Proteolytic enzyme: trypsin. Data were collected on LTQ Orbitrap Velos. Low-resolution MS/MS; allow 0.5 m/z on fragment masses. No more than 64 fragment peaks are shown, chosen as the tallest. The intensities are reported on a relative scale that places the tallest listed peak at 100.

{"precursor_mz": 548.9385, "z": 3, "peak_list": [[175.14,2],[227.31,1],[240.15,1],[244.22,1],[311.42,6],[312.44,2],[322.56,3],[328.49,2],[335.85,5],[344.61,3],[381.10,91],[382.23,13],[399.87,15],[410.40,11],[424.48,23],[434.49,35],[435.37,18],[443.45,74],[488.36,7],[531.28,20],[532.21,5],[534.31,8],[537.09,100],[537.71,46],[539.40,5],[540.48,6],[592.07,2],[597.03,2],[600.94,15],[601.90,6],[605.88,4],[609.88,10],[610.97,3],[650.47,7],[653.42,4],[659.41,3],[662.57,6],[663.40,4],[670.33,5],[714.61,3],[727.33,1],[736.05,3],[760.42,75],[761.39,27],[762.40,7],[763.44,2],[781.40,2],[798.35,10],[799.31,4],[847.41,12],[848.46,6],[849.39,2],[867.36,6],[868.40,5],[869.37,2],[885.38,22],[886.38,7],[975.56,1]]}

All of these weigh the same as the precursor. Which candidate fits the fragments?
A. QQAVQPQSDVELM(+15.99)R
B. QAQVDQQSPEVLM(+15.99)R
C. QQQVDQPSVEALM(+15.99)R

B, sequence QAQVDQQSPEVLM(+15.99)R.

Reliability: firm, 99%
Fragment assignments:
ion	m/z
y1	175.14
y4	534.31
y6	760.42
y6++	381.10
y7	847.41
y7++	424.48
y8	975.56
y8++	488.36
y10++	609.88
y11++	659.41
b6	670.33
b7	798.35
b7++	399.87
b8	885.38
b8++	443.45
b11++	605.88
b12++	662.57
b13++	736.05
y10-H2O++	600.94
b8-H2O	867.36
b8-H2O++	434.49
y6 iso1	761.39
b7 iso1	799.31
y7 iso1	848.46
b8 iso1	886.38